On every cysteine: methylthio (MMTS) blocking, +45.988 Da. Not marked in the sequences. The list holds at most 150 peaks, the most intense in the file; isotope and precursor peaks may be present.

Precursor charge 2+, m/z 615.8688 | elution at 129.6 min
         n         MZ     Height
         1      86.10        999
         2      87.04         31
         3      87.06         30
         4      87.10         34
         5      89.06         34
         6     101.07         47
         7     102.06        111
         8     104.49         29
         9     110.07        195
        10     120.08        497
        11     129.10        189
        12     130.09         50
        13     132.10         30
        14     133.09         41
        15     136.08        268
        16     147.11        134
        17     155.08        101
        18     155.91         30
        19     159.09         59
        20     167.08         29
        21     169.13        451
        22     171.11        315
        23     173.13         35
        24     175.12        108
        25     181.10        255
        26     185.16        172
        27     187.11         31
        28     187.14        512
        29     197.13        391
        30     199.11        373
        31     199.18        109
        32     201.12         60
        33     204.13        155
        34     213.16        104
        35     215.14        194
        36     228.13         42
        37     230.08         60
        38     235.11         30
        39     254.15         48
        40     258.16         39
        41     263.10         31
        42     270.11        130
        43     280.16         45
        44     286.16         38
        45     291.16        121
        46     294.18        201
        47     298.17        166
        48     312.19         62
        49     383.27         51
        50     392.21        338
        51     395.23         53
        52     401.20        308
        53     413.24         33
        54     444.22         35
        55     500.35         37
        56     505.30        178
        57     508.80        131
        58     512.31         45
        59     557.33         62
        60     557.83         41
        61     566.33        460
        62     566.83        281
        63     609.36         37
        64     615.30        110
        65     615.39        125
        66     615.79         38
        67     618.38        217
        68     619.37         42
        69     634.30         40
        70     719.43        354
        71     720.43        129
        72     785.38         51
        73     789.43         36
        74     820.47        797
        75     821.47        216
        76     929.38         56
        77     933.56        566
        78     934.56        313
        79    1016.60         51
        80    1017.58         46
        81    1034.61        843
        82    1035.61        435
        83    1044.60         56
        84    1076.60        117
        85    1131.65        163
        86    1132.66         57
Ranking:
#1 VPTLTTLLTSGK, probability 99%
Modifications: none | Intensity explained: 74% | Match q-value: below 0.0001 | Protein: Iron transport multicopper oxidase FET5 (FET5, P43561) | Neutral mass: 1229.723 Da
Fragment annotation: 86.10 imm L/I, 87.10 imm L/I M+1, 129.10 y1-H2O, 130.09 y1-NH3, 147.11 y1, 169.13 a2, 171.11 PT-CO internal, 181.10 PT-H2O internal, 187.11 y2-NH3, 187.14 TL-CO internal, 197.13 b2, 199.11 PT internal, 204.13 y2, 215.14 TL internal, 280.16 b3-H2O, 291.16 y3, 294.18 PTL-H2O internal, 298.17 b3, 312.19 PTL internal, 392.21 y4, 413.24 PTLT internal, 505.30 y5, 508.80 y10-H2O 2+, 512.31 b5, 557.33 y11-H2O 2+, 557.83 y11-H2O 2+ M+1, 566.33 y11 2+, 566.83 y11 2+ M+1, 618.38 y6, 719.43 y7, 720.43 y7 M+1, 820.47 y8, 821.47 y8 M+1, 933.56 y9, 934.56 y9 M+1, 1016.60 y10-H2O, 1017.58 y10-NH3, 1034.61 y10, 1035.61 y10 M+1, 1131.65 y11, 1132.66 y11 M+1

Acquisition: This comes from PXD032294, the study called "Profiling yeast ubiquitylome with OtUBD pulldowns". organism=Saccharomyces cerevisiae. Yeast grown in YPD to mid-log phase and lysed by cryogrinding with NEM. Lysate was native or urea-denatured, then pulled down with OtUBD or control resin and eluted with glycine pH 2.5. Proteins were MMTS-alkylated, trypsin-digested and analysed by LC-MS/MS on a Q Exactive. The sample: material: whole cell lysate, affinity pulldown eluate; medium: YPD; time: mid-exponential phase. Digested with trypsin. Tandem mass spectra were obtained on Q Exactive.